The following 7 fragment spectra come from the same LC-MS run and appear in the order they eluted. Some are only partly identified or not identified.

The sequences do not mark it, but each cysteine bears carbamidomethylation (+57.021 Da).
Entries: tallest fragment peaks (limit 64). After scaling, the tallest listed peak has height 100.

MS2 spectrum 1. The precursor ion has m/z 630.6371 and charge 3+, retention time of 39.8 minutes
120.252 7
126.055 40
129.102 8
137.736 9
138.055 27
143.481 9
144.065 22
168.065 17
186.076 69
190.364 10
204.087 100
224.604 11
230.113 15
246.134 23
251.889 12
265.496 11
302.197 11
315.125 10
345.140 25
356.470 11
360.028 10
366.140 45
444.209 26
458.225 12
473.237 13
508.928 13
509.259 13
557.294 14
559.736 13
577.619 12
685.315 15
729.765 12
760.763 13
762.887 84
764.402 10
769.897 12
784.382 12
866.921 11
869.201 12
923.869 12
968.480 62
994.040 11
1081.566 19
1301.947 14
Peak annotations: none
Match: not identified

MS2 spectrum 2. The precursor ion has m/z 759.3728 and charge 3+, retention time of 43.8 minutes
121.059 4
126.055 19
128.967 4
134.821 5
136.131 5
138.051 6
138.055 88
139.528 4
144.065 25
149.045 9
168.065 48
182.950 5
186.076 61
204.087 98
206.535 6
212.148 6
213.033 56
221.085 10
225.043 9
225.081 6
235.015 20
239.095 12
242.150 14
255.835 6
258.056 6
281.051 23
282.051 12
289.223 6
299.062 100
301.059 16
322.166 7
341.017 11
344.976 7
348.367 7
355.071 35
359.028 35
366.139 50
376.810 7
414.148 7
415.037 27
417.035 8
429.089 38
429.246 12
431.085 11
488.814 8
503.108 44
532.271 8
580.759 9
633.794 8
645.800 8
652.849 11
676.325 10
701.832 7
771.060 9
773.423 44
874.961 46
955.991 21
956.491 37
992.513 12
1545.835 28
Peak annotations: none
Match: no reliable match

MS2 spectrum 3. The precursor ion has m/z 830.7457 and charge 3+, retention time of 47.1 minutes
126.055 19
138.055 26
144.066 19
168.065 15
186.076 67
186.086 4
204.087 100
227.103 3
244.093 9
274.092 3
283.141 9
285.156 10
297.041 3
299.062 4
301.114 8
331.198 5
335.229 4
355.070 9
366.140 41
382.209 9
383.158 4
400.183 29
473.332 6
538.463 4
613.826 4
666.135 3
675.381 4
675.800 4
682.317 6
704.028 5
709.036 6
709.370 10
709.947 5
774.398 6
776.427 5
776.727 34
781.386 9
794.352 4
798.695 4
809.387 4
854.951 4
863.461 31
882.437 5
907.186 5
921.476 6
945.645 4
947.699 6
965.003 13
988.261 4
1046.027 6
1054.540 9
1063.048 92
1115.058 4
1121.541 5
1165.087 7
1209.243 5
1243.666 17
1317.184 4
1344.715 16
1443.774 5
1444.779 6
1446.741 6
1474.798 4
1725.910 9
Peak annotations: 331.20 (y3 +PSK), 675.38 (y6 +TSR), 776.43 (y7 +T), 1243.67 (y11), 1344.72 (y12 +T), 1443.77 (y13 +V), 1725.91 (y16 +PNA), 863.46 (y16 2+), 285.16 (b3 +VGQ), 400.18 (b4 +D), 682.32 (b7 +PNA), 781.39 (b8 +V), 882.44 (b9 +T), 613.83 (y11-NH3 2+), 854.95 (y16-NH3 2+), 383.16 (b4-NH3), 138.06 (HexNAc fragment oxonium), 144.07 (HexNAc fragment oxonium), 168.07 (HexNAc-2H2O oxonium), 186.08 (HexNAc-H2O oxonium), 204.09 (HexNAc oxonium), 366.14 (HexHexNAc oxonium), 709.04 (Y0 3+), 776.73 (Y1 3+), 1063.05 (Y0 2+), 186.09 (int(GQ)), 227.10 (int(PE)), 244.09 (int(QD)), 283.14 (int(PNA)), 301.11 (int(GQD)), 382.21 (int(PNAV)), 709.37 (Y0 3+ 13C), 1444.78 (y13 13C)
Match: VGQDPNAVTPEQLTTSRPSK, carrying O-linked sugar of composition HexNAc1Hex1 (+365.132 Da) at an undetermined site (confidence 0.90)

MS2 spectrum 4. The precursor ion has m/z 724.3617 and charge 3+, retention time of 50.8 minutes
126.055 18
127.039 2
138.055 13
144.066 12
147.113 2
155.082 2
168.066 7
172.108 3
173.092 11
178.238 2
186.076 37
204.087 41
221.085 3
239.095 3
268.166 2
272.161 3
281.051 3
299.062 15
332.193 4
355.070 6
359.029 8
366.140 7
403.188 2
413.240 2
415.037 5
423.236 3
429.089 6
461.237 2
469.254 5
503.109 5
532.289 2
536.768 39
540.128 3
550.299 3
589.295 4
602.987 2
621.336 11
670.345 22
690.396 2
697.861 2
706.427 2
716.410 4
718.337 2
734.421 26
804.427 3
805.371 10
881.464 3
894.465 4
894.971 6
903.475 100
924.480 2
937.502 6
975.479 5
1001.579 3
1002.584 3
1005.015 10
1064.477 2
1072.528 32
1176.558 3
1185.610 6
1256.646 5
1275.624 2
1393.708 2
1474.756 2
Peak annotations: 147.11 (y1 +K), 332.19 (y3 +GQ), 461.24 (y4 +E), 589.30 (y5 +Q), 718.34 (y6 +E), 805.37 (y7 +S), 403.19 (y7 2+), 975.48 (y9 +GL), 1072.53 (y10 +P), 536.77 (y10 2+), 1185.61 (y11 +L), 1256.65 (y12 +A), 1393.71 (y13 +H), 804.43 (y15 2+ +LT), 413.24 (b4), 550.30 (b5 +H), 621.34 (b6 +A), 734.42 (b7 +L), 1001.58 (b10 +PGL), 1474.76 (b14), 532.29 (b5-H2O), 716.41 (b7-H2O), 706.43 (a7), 138.06 (HexNAc fragment oxonium), 144.07 (HexNAc fragment oxonium), 168.07 (HexNAc-2H2O oxonium), 186.08 (HexNAc-H2O oxonium), 204.09 (HexNAc oxonium), 366.14 (HexHexNAc oxonium), 670.35 (Y1 3+), 903.48 (Y0 2+), 1005.02 (Y1 2+), 155.08 (int(PG)), 268.17 (int(LPG)), 423.24 (int(LTHA)), 1002.58 (b10 13C)
Match: TPLTHALPGLSEQEGQK, carrying O-linked sugar of composition HexNAc1Hex1 (+365.132 Da) at an undetermined site (confidence 0.90)

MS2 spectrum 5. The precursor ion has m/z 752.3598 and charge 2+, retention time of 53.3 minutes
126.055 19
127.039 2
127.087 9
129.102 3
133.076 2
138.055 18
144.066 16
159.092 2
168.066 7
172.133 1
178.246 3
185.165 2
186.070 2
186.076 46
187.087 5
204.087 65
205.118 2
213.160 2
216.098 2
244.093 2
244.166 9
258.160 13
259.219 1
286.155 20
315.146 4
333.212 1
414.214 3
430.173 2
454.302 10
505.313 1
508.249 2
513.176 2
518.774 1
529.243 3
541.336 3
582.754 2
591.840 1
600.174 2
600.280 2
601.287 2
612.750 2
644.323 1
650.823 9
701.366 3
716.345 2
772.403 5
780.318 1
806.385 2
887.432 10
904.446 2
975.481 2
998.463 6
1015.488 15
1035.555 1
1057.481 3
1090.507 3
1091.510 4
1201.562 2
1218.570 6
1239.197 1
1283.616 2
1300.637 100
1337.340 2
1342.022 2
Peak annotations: 244.17 (y2 +PK), 454.30 (y4 +PL), 541.34 (y5 +S), 701.37 (y6 +C), 772.40 (y7 +A), 887.43 (y8 +D), 1015.49 (y9 +Q), 508.25 (y9 2+), 1201.56 (y10 +W), 601.29 (y10 2+), 286.16 (b2 +VW), 414.21 (b3 +Q), 529.24 (b4 +D), 600.28 (b5 +A), 1057.48 (b9), 129.10 (y1-H2O), 998.46 (y9-NH3), 258.16 (a2), 138.06 (HexNAc fragment oxonium), 144.07 (HexNAc fragment oxonium), 168.07 (HexNAc-2H2O oxonium), 186.08 (HexNAc-H2O oxonium), 204.09 (HexNAc oxonium), 650.82 (Y0 2+), 1300.64 (Y0), 216.10 (int(QD-CO)), 244.09 (int(QD)), 315.15 (int(WQ)), 430.17 (int(WQD)), 159.09 (imm(W))
Match: VWQDACS[Glycan:O-HexNAc1]PLPK (confidence 0.90)

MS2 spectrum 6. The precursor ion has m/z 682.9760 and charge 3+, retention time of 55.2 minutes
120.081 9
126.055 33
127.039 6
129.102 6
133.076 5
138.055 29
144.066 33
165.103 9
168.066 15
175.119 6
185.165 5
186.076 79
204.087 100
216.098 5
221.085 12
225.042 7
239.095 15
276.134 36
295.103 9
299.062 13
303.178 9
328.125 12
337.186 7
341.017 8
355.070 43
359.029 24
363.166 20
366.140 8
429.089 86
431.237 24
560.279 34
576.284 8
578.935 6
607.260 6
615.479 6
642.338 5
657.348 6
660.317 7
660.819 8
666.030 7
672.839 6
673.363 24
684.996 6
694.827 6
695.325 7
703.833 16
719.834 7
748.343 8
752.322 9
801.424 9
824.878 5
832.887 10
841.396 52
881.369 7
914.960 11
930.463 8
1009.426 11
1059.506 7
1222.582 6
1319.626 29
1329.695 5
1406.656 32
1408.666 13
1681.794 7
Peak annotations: 175.12 (y1 +R), 303.18 (y2 +Q), 431.24 (y3 +Q), 560.28 (y4 +E), 673.36 (y5 +L), 337.19 (y5 2+), 801.42 (y6 +Q), 930.46 (y7 +E), 1059.51 (y8 +E), 1222.58 (y9 +Y), 1319.63 (y10 +P), 660.32 (y10 2+), 1406.66 (y11 +S), 703.83 (y11 2+), 276.13 (b2 +FQ), 363.17 (b3 +S), 752.32 (b6 +PYE), 881.37 (b7 +E), 1009.43 (b8 +Q), 694.83 (y11-H2O 2+), 695.33 (y11-NH3 2+), 138.06 (HexNAc fragment oxonium), 144.07 (HexNAc fragment oxonium), 168.07 (HexNAc-2H2O oxonium), 186.08 (HexNAc-H2O oxonium), 204.09 (HexNAc oxonium), 366.14 (HexHexNAc oxonium), 841.40 (Y0 2+), 1681.79 (Y0), 216.10 (int(QS)), 120.08 (imm(F)), 660.82 (y10 2+ 13C)
Match: FQS[Glycan:O-HexNAc1Hex1]PYEEQLEQQR (confidence 0.90)

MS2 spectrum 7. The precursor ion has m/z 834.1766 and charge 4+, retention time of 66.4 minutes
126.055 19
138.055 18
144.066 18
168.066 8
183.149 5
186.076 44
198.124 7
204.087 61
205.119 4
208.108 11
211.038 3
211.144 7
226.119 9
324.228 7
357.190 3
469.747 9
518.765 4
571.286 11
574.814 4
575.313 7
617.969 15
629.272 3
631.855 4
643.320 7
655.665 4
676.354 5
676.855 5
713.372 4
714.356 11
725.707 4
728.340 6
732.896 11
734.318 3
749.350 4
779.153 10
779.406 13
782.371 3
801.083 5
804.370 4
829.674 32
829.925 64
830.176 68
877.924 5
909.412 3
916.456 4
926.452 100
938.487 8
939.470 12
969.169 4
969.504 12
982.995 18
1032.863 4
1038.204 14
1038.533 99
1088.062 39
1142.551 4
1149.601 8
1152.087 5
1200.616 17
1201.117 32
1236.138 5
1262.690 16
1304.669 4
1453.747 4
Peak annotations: none
Match: unidentified

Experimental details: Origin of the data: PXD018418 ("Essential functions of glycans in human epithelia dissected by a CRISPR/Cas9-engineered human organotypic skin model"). The biological material was derived from Homo sapiens. Human N/TERT-1 keratinocytes, used to build CRISPR/Cas9-engineered organotypic skin tissues, were profiled for O-GalNAc glycoproteome. Digests were desialylated, enriched by Jacalin lectin weak affinity chromatography and fractionated at high pH before ETD/HCD analysis. The sample: run type: fraction series; strain: N/TERT-1 keratinocytes; material: cells; medium: Keratinocyte Serum-free Medium; extract: Jacalin LWAC O-GalNAc glycopeptide enrichment after neuraminidase; fraction: high pH fraction 4. The peptides result from digestion with trypsin. The experiment used Orbitrap Fusion Lumos as its mass spectrometer.